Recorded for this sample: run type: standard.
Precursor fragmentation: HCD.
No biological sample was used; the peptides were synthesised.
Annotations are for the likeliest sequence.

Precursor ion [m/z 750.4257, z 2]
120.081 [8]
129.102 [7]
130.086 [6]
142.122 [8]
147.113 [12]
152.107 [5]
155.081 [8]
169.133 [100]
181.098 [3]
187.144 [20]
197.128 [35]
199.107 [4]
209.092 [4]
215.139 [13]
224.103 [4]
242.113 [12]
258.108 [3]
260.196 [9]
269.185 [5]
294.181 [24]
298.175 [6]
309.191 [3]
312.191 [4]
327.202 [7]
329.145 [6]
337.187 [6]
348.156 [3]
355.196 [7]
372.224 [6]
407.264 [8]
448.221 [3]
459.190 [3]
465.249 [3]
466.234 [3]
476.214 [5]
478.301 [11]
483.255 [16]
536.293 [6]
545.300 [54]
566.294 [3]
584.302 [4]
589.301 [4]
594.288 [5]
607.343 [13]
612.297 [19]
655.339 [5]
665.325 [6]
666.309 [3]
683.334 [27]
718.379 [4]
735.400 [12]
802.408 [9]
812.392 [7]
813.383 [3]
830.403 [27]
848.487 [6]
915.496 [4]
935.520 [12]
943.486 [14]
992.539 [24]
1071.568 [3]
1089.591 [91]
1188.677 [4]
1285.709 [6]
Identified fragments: 147.113 [y1]; 260.196 [y2]; 407.264 [y3]; 478.301 [y4]; 607.343 [y5]; 735.400 [y6]; 848.487 [y7]; 935.520 [y8]; 992.539 [y9]; 1089.591 [y10]; 545.300 [y10 2+]; 1285.709 [y12]; 215.139 [b2]; 312.191 [b3]; 129.102 [y1-H2O]; 130.086 [y1-NH3]; 718.379 [y6-NH3]; 536.293 [y10-H2O 2+]; 197.128 [b2-H2O]; 294.181 [b3-H2O]; 187.144 [a2]; 155.081 [internal-PG]; 181.098 [internal-TP-H2O]; 199.107 [internal-TP]; 224.103 [internal-PGS-H2O]; 242.113 [internal-PGS]; 258.108 [internal-QE]; 298.175 [internal-TPV]; 329.145 [internal-QEA]; 348.156 [internal-EAF]; 355.196 [internal-PGSL]; 476.214 [internal-QEAF]; 483.255 [internal-PGSLQ]; 612.297 [internal-PGSLQE]; 120.081 [imm F]
Candidate: LTPVPGSLQEAFIK
Conf.: 0.99
Formula: C70H114N16O20 | Monoisotopic mass: 1498.8395 Da | Neutral mass: 1498.837 Da